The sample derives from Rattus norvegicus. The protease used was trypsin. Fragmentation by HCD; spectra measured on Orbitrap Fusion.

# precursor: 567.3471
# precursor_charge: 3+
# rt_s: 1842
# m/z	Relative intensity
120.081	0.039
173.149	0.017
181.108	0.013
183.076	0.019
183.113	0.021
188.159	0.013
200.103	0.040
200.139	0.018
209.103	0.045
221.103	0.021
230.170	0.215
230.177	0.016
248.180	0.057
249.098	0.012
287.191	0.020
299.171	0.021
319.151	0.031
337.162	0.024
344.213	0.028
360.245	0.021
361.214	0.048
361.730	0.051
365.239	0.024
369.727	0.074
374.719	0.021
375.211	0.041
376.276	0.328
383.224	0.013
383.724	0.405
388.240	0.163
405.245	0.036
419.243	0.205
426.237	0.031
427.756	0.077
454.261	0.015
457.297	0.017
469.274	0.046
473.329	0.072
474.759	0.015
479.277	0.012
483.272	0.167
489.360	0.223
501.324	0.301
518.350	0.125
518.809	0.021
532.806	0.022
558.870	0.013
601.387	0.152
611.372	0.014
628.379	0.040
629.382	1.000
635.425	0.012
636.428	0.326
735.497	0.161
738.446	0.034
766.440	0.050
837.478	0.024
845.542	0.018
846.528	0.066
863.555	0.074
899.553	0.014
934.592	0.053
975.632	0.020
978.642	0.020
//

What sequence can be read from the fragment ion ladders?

The uncharged mass of the precursor at m/z 567.3471 (3+) is 1699.019 Da.

y-ion ladder, read starting at the C-terminus, from H2O plus a proton (19.018):
y1 376.276: +357.258 = K(+229.16)
y2 489.360: +113.084 = L/I
y3 636.428: +147.068 = F
y4 735.497: +99.069 = V
y5 863.555: +128.058 = Q
y6 934.592: +71.037 = A
Subtracting the last y ion from MH+: 765.43 = unidentified residues

Series: b; read from: N-terminus; start: a proton (1.007):
b1 287.191: +286.184 = G with the terminal +229.16
b2 388.240: +101.049 = T
b3 501.324: +113.084 = L/I
b4 629.382: +128.058 = Q
b5 766.440: +137.058 = H
b6 837.478: +71.038 = A

The matched sequence, (tmt)-GTLQHAQVFLK(tmt), has a theoretical mass of 1699.019 Da. Caveat: nothing in these steps tells L from I.

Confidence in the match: 0.99
Fragment assignments:
120.081,Imm-F
181.108,int(HA-CO)
200.103,int(AQ)
209.103,int(HA)
230.170,cleaved tag
287.191,b1
299.171,int(AQV)
337.162,int(QHA)
360.245,a2
374.719,b5-H2O++
375.211,b5-NH3++
376.276,y1
383.724,b5++
388.240,b2
419.243,b6++
473.329,a3
474.759,b7-NH3++
483.272,b7++
489.360,y2
501.324,b3
532.806,b8++
601.387,a4
611.372,b4-H2O
629.382,b4
636.428,y3
735.497,y4
738.446,a5
766.440,b5
837.478,b6
846.528,y5-NH3
863.555,y5
934.592,y6